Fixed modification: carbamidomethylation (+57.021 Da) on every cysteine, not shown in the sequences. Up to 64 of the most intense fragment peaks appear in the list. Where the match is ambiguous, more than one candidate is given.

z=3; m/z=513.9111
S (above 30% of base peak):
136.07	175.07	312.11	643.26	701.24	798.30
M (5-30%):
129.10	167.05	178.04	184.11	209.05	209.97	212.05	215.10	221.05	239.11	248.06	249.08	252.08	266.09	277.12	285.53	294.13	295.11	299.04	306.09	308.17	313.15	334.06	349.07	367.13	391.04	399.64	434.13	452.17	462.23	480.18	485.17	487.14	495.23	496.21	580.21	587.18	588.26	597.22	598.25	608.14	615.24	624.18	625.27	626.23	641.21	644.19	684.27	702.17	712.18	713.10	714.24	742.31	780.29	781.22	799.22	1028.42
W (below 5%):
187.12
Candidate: GAHTLYVPNCDHR
Confidence in the match: 99%
Molecular formula: C65H98N22O20S | Monoisotopic mass: 1538.7048 Da | Error: +4.3 ppm | Intensity explained: 70% | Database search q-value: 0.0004 | Observed mass: 1538.711 Da
Peaks accounted for: b2 (129.10), imm(Y) (136.07), y1 (175.07), b4++ (184.11), b3-H2O (248.06), b3 (266.09), y2-H2O or y4++ (294.13), y2 (312.11), b4-H2O (349.07), b4 (367.13), y6++ (399.64), a5 (452.17), b5-H2O (462.23), b5 (480.18), y4 (587.18), y4 iso1 (588.26), b11++ or a6 (615.24), b6-H2O (625.27), b6-H2O iso1 (626.23), b6 (643.26), b6 iso1 (644.19), y5-NH3 (684.27), y5 (701.24), y5 iso1 (702.17), b7 (742.31), y6-H2O (780.29), y6-NH3 (781.22), y6 (798.30), y6 iso1 (799.22)

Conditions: Proteins were proteolysed with trypsin. The method of fragmentation was HCD. Expect fragment mass errors of up to 0.5 m/z.